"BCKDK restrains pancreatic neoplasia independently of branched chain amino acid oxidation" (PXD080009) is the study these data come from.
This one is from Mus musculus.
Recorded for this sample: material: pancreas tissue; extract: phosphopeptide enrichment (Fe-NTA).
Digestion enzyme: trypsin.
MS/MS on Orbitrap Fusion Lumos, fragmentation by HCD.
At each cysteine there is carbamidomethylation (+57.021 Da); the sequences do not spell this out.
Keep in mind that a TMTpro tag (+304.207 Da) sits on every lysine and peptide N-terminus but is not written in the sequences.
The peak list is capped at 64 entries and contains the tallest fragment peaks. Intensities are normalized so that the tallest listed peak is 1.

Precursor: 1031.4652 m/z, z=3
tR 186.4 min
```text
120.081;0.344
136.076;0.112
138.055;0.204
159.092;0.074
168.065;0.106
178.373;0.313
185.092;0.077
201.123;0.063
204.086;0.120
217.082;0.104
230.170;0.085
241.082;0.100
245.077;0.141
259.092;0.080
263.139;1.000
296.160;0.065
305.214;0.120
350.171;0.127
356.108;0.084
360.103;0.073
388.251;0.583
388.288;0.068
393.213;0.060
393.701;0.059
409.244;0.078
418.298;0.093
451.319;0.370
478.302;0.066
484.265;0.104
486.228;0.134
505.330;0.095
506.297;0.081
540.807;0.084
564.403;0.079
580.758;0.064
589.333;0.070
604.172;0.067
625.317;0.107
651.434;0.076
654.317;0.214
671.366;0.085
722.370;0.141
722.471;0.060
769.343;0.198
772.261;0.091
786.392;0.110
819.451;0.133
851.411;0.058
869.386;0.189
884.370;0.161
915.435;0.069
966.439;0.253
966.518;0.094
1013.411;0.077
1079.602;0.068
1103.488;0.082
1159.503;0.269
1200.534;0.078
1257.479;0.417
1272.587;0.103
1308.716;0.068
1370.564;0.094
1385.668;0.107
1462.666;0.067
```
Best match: T(ph)PADDEEDILFPPPTLTDEDFSPF, probable, 90%
PTMs: phosphorylation on T1
Elemental formula: C131[13C]7H200N25[15N]2O51P
Mass error: -2.0 ppm
Intensity explained: 46%
Backbone bonds with an ion: 10 of 23
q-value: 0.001
Protein match: WASH complex subunit 2 (Washc2, Q6PGL7)
Position in protein: 322-345
Protein's organism: Mus musculus
Cleavage: one end was not made by the enzyme
Ion assignments:
```text
120.081;0.344 (imm(F))
136.076;0.112 (n/a)
138.055;0.204 (n/a)
159.092;0.074 (n/a)
168.065;0.106 (n/a)
178.373;0.313 (n/a)
185.092;0.077 (n/a)
201.123;0.063 (n/a)
204.086;0.120 (n/a)
217.082;0.104 (n/a)
230.170;0.085 (n/a)
241.082;0.100 (n/a)
245.077;0.141 (n/a)
259.092;0.080 (n/a)
263.139;1.000 (y2)
296.160;0.065 (internal-PPT)
305.214;0.120 (whole tag)
350.171;0.127 (y3)
356.108;0.084 (n/a)
360.103;0.073 (internal-DDE)
388.251;0.583 (n/a)
388.288;0.068 (n/a)
393.213;0.060 (internal-PPPT)
393.701;0.059 (n/a)
409.244;0.078 (internal-PPTL)
418.298;0.093 (n/a)
451.319;0.370 (n/a)
478.302;0.066 (n/a)
484.265;0.104 (n/a)
486.228;0.134 (b1)
505.330;0.095 (n/a)
506.297;0.081 (internal-PPPTL)
540.807;0.084 (n/a)
564.403;0.079 (n/a)
580.758;0.064 (n/a)
589.333;0.070 (n/a)
604.172;0.067 (n/a)
625.317;0.107 (internal-PPTLTD)
651.434;0.076 (n/a)
654.317;0.214 (b3)
671.366;0.085 (b4-98)
722.370;0.141 (n/a)
722.471;0.060 (n/a)
769.343;0.198 (b4)
772.261;0.091 (n/a)
786.392;0.110 (b5-98)
819.451;0.133 (n/a)
851.411;0.058 (n/a)
869.386;0.189 (n/a)
884.370;0.161 (b5)
915.435;0.069 (b6-98)
966.439;0.253 (n/a)
966.518;0.094 (n/a)
1013.411;0.077 (b6)
1079.602;0.068 (n/a)
1103.488;0.082 (n/a)
1159.503;0.269 (b8-98)
1200.534;0.078 (n/a)
1257.479;0.417 (b8)
1272.587;0.103 (b9-98)
1308.716;0.068 (n/a)
1370.564;0.094 (b9)
1385.668;0.107 (b10-98)
1462.666;0.067 (y13)
```